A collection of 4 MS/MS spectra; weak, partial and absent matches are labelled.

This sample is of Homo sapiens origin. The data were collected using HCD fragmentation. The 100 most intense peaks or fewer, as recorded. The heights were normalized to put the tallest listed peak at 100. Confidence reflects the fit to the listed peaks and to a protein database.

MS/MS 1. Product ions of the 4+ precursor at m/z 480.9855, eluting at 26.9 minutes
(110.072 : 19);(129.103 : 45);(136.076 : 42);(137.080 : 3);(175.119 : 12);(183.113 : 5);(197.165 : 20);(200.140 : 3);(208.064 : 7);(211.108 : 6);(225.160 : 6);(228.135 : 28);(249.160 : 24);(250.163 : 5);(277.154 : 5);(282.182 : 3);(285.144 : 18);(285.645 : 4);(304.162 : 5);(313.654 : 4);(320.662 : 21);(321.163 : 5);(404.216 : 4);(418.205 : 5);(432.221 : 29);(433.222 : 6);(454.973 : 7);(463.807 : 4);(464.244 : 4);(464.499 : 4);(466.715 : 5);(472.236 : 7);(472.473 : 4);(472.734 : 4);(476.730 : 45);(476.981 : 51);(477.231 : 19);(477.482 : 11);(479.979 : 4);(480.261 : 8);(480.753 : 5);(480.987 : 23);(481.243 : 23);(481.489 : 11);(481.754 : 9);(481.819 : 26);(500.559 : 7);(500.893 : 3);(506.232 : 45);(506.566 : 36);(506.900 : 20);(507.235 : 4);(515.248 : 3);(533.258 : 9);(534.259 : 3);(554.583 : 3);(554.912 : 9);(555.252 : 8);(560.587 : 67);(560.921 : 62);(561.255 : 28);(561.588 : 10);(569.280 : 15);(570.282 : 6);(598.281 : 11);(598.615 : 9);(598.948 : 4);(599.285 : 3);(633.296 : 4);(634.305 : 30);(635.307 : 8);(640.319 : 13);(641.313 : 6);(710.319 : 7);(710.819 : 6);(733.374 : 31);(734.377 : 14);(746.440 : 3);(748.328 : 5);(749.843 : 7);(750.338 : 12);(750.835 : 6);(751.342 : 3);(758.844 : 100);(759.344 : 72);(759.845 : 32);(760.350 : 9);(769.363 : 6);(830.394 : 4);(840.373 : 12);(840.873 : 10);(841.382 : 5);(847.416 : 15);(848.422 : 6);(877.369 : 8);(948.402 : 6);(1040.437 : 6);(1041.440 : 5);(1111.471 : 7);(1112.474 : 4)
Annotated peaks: 175.12 y1, 304.16 y2, 432.22 y3, 569.28 y4, 285.14 y4++, 640.32 y5, 320.66 y5++, 769.36 y6, 466.72 y7++, 710.32 y11++, 758.84 y12++, 506.23 y12+++, 840.37 y13++, 560.59 y13+++, 598.28 y14+++, 641.31 b10++, 749.84 y12-H2O++, 225.16 b2-NH3, 476.73 precursor-NH3++++, 480.99 precursor++++, 249.16 internal IY-CO, 277.15 internal IY, 748.33 internal PSRDEY, 110.07 imm H, 136.08 imm Y, 137.08 imm Y isotope, 250.16 internal IY-CO isotope, 285.65 y4++ isotope, 321.16 y5++ isotope, 433.22 y3 isotope, 476.98 precursor-NH3++++ isotope, 477.23 precursor-NH3++++ 2nd isotope, 477.48 precursor-NH3++++ 3rd isotope, 506.57 y12+++ isotope, 506.90 y12+++ 2nd isotope, 507.24 y12+++ 3rd isotope, 560.92 y13+++ isotope, 561.26 y13+++ 2nd isotope, 561.59 y13+++ 3rd isotope, 570.28 y4 isotope, 598.62 y14+++ isotope, 598.95 y14+++ 2nd isotope, 599.29 y14+++ 3rd isotope, 710.82 y11++ isotope, 750.34 y12-H2O++ isotope, 750.84 y12-H2O++ 2nd isotope, 751.34 y12-H2O++ 3rd isotope, 759.34 y12++ isotope, 759.85 y12++ 2nd isotope, 760.35 y12++ 3rd isotope, 840.87 y13++ isotope, 841.38 y13++ 2nd isotope
Candidates, best first: {"KIYPSRDEYEAHQER": 0.99}

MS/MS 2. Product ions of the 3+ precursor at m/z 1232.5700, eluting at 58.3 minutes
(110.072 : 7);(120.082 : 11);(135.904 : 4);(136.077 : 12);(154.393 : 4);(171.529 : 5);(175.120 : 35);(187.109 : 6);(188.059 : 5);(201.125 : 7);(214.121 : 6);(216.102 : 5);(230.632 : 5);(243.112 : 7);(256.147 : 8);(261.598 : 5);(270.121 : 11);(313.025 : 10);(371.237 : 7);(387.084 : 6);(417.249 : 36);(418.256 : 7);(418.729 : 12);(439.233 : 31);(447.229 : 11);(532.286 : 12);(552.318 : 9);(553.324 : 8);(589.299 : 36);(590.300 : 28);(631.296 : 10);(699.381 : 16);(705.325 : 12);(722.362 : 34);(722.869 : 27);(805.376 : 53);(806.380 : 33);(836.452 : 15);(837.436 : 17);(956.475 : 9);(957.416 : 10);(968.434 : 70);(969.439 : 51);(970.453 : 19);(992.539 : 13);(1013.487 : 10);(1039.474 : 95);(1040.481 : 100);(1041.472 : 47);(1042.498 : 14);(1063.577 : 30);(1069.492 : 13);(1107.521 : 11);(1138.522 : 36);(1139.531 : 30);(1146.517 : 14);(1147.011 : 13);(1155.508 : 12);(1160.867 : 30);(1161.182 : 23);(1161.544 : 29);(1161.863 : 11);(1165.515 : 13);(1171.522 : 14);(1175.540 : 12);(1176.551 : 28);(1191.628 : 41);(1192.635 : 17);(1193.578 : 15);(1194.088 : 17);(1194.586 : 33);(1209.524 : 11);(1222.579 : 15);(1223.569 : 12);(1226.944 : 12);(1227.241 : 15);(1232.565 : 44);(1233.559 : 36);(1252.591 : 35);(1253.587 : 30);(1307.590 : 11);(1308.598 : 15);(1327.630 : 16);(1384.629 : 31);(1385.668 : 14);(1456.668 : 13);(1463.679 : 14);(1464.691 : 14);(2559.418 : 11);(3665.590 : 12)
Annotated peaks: 175.12 y1, 417.25 y3, 589.30 y5, 805.38 y7, 968.43 y8, 1039.47 y9, 1252.59 y11, 1222.58 b22++, 447.23 internal PSYV, 120.08 imm F, 136.08 imm Y, 418.26 y3 isotope, 590.30 y5 isotope, 806.38 y7 isotope, 969.44 y8 isotope, 1040.48 y9 isotope, 1253.59 y11 isotope
Candidates, best first: {"FC(cam)QTVGYPC(cam)VVRPSYVLSGAAMNVAYTDGDLER": 0.90}

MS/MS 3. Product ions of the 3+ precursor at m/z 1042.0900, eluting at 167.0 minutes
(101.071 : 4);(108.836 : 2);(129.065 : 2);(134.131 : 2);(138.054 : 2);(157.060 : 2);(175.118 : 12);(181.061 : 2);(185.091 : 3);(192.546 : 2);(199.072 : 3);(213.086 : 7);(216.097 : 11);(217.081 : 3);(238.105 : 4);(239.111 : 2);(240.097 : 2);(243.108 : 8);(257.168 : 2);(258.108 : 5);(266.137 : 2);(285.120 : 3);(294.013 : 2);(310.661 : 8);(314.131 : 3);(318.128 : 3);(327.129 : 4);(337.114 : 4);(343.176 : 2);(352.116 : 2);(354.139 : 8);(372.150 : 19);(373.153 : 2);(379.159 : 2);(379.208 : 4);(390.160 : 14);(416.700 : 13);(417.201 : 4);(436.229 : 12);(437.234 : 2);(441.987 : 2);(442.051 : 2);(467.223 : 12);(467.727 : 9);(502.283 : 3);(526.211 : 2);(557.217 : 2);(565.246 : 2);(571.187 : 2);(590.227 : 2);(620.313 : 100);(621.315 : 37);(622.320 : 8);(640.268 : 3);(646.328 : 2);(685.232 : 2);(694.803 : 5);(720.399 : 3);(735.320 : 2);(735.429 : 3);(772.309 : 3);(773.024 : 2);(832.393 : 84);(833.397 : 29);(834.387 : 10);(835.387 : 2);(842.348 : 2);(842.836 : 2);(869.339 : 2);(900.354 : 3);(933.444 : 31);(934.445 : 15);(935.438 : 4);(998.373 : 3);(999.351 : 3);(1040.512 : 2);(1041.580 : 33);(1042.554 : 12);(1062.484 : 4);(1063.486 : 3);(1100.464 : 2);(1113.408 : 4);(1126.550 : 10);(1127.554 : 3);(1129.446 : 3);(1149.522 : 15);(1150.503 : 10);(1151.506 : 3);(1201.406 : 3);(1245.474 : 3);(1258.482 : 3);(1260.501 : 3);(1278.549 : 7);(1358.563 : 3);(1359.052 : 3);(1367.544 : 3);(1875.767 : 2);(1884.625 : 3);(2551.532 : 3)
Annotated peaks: 175.12 y1, 379.21 y3, 436.23 y4, 620.31 y6, 310.66 y6++, 832.39 y8, 416.70 y8++, 933.44 y9, 467.22 y9++, 1062.48 y10, 1149.52 y11, 1278.55 y12, 1367.54 y29++, 216.10 b2, 390.16 b4, 1129.45 b15, 1258.48 b16, 694.80 y13-H2O++, 199.07 b2-NH3, 285.12 b3-H2O, 372.15 b4-H2O, 640.27 b8-H2O, 869.34 b12-NH3, 101.07 a1, 185.09 internal SP, 213.09 internal PD, 217.08 internal ES, 240.10 internal QE-H2O, 258.11 internal QE, 314.13 internal TPD, 318.13 internal SET, 373.15 b4-H2O isotope, 417.20 y8++ isotope, 437.23 y4 isotope, 467.73 y9++ isotope, 621.32 y6 isotope, 622.32 y6 2nd isotope, 833.40 y8 isotope, 934.45 y9 isotope, 1063.49 y10 isotope
Candidates, best first: {"QSSSPGGGGGGGGGEEEDSQQESETPDPSGGFR picked at isotope +1": 0.80}

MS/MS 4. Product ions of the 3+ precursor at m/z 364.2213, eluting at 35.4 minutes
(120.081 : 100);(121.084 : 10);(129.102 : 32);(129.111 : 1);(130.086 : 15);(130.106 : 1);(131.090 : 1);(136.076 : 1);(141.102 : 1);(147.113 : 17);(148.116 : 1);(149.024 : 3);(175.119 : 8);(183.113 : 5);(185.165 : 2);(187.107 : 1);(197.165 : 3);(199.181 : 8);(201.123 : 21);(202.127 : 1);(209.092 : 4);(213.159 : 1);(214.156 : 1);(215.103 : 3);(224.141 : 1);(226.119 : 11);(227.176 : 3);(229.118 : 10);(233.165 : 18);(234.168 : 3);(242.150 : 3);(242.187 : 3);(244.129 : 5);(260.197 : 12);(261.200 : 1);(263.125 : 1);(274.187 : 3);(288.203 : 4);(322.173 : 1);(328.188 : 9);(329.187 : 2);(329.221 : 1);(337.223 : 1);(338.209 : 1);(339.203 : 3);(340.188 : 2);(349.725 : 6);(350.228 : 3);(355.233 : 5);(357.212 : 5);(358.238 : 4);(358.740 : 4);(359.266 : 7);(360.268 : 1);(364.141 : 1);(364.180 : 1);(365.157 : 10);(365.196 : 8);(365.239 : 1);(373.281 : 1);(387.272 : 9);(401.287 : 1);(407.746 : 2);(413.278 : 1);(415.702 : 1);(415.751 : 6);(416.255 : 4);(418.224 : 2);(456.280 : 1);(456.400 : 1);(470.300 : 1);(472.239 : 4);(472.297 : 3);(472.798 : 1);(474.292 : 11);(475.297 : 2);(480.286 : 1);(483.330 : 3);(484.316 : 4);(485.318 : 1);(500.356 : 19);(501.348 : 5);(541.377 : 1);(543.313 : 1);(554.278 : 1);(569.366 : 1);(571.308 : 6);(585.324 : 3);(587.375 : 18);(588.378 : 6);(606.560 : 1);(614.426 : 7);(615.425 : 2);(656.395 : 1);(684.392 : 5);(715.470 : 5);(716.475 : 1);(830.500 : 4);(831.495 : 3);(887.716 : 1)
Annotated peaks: 147.11 y1, 260.20 y2, 359.27 y3, 474.29 y4, 587.38 y5, 715.47 y6, 358.24 y6++, 830.50 y7, 415.75 y7++, 472.30 y8++, 129.10 y1-H2O, 130.09 y1-NH3, 242.19 y2-H2O, 456.28 y4-H2O, 569.37 y5-H2O, 349.73 y6-NH3++, 244.13 b4-NH3++, 233.17 a2, 185.17 internal VI-CO, 187.11 internal DV-CO, 201.12 internal LD-CO, 213.16 internal VI, 215.10 internal DV, 229.12 internal LD, 328.19 internal IDV, 357.21 internal LDK, 470.30 internal LDKI, 472.24 internal DKID, 120.08 imm F, 121.08 imm F isotope, 130.11 y1-H2O isotope, 131.09 y1-NH3 isotope, 148.12 y1 isotope, 202.13 internal LD-CO isotope, 234.17 a2 isotope, 261.20 y2 isotope, 350.23 y6-NH3++ isotope, 358.74 y6++ isotope, 360.27 y3 isotope, 416.26 y7++ isotope, 472.80 y8++ isotope, 475.30 y4 isotope, 588.38 y5 isotope, 716.48 y6 isotope
Candidates, best first: {"FLDKIDVIK": 0.99}